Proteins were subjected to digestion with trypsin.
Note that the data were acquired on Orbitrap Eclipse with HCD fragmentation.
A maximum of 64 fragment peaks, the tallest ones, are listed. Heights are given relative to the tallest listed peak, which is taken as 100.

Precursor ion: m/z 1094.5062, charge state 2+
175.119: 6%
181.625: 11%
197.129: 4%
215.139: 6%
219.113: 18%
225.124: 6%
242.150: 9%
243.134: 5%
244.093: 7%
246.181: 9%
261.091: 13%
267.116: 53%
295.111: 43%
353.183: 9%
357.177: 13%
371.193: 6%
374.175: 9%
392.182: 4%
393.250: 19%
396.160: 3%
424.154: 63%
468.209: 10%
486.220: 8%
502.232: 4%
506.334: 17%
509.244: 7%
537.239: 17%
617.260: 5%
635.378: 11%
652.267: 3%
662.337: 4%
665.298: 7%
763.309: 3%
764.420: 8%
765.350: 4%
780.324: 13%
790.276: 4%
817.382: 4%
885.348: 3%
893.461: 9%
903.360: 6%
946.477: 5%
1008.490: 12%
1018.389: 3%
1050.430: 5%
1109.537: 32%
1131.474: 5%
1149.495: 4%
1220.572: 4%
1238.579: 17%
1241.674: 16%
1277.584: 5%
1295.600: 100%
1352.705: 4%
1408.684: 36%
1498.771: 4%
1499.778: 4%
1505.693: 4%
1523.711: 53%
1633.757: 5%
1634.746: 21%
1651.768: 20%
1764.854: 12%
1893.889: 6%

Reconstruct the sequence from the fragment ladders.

The precursor, m/z 1094.5062 with charge state 2+, has neutral mass 2186.998 Da.

The y ladder begins at 19.018 (water plus a proton) and is read from the C-terminus:
y2 246.181: +227.163 = a gap that fits K + V (order open)
y3 393.250: +147.069 = F
y4 506.334: +113.084 = L/I
y5 635.378: +129.044 = E
y6 764.420: +129.042 = E
y7 893.461: +129.041 = E
y8 1008.490: +115.029 = D
y9 1109.537: +101.047 = T
y10 1238.579: +129.042 = E
y11 1295.600: +57.021 = G
y12 1408.684: +113.084 = L/I
y13 1523.711: +115.027 = D
y14 1651.768: +128.057 = Q
y15 1764.854: +113.086 = L/I
y16 1893.889: +129.035 = E
Beyond the last y ion, up to the whole peptide (MH+): 294.12 = a gap that fits F + M(+15.99), or M + Y (order open)

b ions read from the N-terminal end; the starting point is a proton (1.007):
b2 295.111: +294.104 = a gap that fits F + M(+15.99), or M + Y (order open)
b3 424.154: +129.043 = E
b4 537.239: +113.085 = L/I
b5 665.298: +128.059 = Q
b6 780.324: +115.026 = D

What the steps support is [294.104]ELQDLGETDEEELF[227.163]; they leave the rest open. L is written for L/I.

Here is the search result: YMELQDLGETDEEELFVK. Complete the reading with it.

YM accounts for the 294.104 gap (calc. 294.104).
VK accounts for the 227.163 gap (calc. 227.163).
The peptide's calculated mass is 2186.993 Da.

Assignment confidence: very high, 99%
Peak annotations: 246.18 (y2), 393.25 (y3), 506.33 (y4), 635.38 (y5), 764.42 (y6), 893.46 (y7), 1008.49 (y8), 1109.54 (y9), 1238.58 (y10), 1295.60 (y11), 1408.68 (y12), 1523.71 (y13), 1651.77 (y14), 1764.85 (y15), 1893.89 (y16), 295.11 (b2), 424.15 (b3), 537.24 (b4), 665.30 (b5), 780.32 (b6), 1220.57 (y10-H2O), 1277.58 (y11-H2O), 1505.69 (y13-H2O), 1633.76 (y14-H2O), 1634.75 (y14-NH3), 817.38 (y14-H2O^2), 267.12 (a2), 396.16 (a3), 509.24 (a4), 215.14 (int(EL-CO)), 225.12 (int(EL-H2O)), 242.15 (int(LQ)), 243.13 (int(EL)), 244.09 (int(QD)), 261.09 (int(ME)), 353.18 (int(ELQ-H2O)), 357.18 (int(LQD)), 371.19 (int(ELQ)), 374.18 (int(MEL)), 486.22 (int(ELQD)), 502.23 (int(MELQ))